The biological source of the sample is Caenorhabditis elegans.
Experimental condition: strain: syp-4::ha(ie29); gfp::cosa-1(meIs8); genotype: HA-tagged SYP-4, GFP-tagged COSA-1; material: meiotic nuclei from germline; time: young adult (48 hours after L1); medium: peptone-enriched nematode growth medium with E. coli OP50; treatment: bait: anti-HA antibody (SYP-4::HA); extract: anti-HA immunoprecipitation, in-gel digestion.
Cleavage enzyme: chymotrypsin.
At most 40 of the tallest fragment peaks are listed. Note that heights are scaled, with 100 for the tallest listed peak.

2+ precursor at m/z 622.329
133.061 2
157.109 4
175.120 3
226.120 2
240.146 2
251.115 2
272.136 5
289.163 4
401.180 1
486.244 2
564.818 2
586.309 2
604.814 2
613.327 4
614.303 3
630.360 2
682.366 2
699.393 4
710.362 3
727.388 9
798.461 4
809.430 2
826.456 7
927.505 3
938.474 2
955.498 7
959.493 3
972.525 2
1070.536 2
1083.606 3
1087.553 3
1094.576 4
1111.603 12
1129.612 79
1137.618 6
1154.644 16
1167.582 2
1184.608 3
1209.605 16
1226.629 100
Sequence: RQSNQLVERN (confidence 99%)
Mods: none; Chemical formula: C49H86N20O18; Bonds covered: 8 of 9; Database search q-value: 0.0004; Source protein: Synaptonemal complex protein 4 (syp-4, Q9N5K3); Position in protein: 25-34; Peptide ends: one end was not made by the enzyme
Ion assignments:
133.061 2 y1
157.109 4 n/a
175.120 3 n/a
226.120 2 n/a
240.146 2 n/a
251.115 2 n/a
272.136 5 y2-NH3
289.163 4 y2
401.180 1 y3-NH3
486.244 2 b4
564.818 2 n/a
586.309 2 a5
604.814 2 n/a
613.327 4 parent-H2O^2
614.303 3 b5
630.360 2 y5
682.366 2 n/a
699.393 4 a6
710.362 3 b6-NH3
727.388 9 b6
798.461 4 a7
809.430 2 b7-NH3
826.456 7 b7
927.505 3 a8
938.474 2 b8-NH3
955.498 7 b8
959.493 3 y8
972.525 2 n/a
1070.536 2 y9-NH3
1083.606 3 a9
1087.553 3 y9
1094.576 4 b9-NH3
1111.603 12 b9
1129.612 79 n/a
1137.618 6 n/a
1154.644 16 n/a
1167.582 2 n/a
1184.608 3 n/a
1209.605 16 n/a
1226.629 100 n/a